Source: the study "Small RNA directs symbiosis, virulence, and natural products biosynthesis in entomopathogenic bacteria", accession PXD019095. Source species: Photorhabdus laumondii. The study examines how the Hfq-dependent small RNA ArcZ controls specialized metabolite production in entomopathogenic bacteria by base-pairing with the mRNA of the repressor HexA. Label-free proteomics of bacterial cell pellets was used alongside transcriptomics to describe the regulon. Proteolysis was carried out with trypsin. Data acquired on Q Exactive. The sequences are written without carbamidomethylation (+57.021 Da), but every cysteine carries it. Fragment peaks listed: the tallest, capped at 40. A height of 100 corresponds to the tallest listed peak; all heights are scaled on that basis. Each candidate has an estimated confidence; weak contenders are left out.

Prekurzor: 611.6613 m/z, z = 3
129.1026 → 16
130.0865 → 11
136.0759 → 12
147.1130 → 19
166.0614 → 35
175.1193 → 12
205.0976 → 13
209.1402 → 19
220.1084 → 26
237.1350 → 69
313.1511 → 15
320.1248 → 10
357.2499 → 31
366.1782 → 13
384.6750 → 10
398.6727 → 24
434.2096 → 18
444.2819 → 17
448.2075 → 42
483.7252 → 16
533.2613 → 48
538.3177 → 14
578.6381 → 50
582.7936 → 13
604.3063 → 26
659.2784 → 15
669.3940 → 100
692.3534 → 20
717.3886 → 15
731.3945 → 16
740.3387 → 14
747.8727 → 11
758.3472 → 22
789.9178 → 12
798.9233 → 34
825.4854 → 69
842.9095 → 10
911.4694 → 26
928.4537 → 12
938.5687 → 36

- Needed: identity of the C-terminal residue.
  Lysine [K].

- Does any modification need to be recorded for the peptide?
  None.

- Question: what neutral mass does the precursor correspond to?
  1831.962 Da. Working: subtract the proton mass 1.00728 from the m/z, then multiply by 3.

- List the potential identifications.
  - VHEQTYHLGVPQSPLK (99%)

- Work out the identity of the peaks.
  669.3940 → y6
825.4854 → y8
237.1350 → b2
578.6381 → y15(3+)
533.2613 → b9(2+)
448.2075 → b7(2+)
938.5687 → y9
798.9233 → y14(2+)
357.2499 → y3
758.3472 → b6
147.1130 → y1
209.1402 → a2
444.2819 → y4
129.1026 → y1-18
313.1511 → internal PQS
740.3387 → b6-18
538.3177 → y10(2+)
366.1782 → b3
582.7936 → b10(2+)
136.0759 → Imm-Y
789.9178 → y14-18(2+)
130.0865 → y1-17